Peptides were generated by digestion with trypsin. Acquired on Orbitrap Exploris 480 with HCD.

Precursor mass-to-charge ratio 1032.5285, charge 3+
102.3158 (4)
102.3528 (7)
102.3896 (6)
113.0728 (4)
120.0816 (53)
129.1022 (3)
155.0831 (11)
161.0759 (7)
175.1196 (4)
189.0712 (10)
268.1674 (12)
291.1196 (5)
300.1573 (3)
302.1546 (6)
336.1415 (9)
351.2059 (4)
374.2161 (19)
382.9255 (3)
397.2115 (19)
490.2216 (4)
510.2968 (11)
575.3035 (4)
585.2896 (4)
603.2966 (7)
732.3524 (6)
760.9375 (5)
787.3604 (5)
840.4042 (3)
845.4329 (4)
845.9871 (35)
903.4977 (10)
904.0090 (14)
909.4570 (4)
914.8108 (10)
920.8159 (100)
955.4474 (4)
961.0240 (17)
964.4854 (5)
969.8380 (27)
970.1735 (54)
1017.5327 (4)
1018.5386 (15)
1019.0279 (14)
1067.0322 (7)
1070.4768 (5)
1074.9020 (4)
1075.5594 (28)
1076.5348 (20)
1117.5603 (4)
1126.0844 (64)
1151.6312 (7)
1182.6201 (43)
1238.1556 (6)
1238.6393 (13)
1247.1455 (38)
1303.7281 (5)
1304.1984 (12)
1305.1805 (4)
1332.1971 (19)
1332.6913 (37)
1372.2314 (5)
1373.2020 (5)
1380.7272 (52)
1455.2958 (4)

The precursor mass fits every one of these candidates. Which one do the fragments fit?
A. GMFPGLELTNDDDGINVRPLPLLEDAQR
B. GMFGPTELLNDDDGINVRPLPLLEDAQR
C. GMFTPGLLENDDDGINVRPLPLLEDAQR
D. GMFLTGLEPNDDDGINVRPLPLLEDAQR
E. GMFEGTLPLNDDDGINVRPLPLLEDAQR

Choose A, GMFPGLELTNDDDGINVRPLPLLEDAQR.

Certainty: confident
Fragment annotation: 120.0816 = imm. F, 155.0831 = int. PG, 161.0759 = a2, 175.1196 = y1, 189.0712 = b2, 268.1674 = int. PGL, 300.1573 = int. GLE, 302.1546 = int. FPG, 336.1415 = b3, 374.2161 = y3, 397.2115 = int. PGLE, 490.2216 = b5, 510.2968 = int. PGLEL, 575.3035 = a6, 585.2896 = b6-H2O, 603.2966 = b6, 732.3524 = b7, 760.9375 = y13²⁺, 845.4329 = b8, 845.9871 = y15²⁺, 903.4977 = y16²⁺, 920.8159 = y25³⁺, 961.0240 = y17²⁺, 969.8380 = y26³⁺, 970.1735 = y26³⁺ isotope, 1018.5386 = y18²⁺, 1067.0322 = y19-NH3²⁺, 1075.5594 = y19²⁺, 1117.5603 = b21-H2O²⁺, 1126.0844 = y20²⁺, 1151.6312 = y10, 1182.6201 = y21²⁺, 1238.1556 = y22-H2O²⁺, 1238.6393 = y22-NH3²⁺, 1247.1455 = y22²⁺, 1304.1984 = b24²⁺, 1332.1971 = y24²⁺, 1332.6913 = y24²⁺ isotope, 1372.2314 = y25-NH3²⁺, 1380.7272 = y25²⁺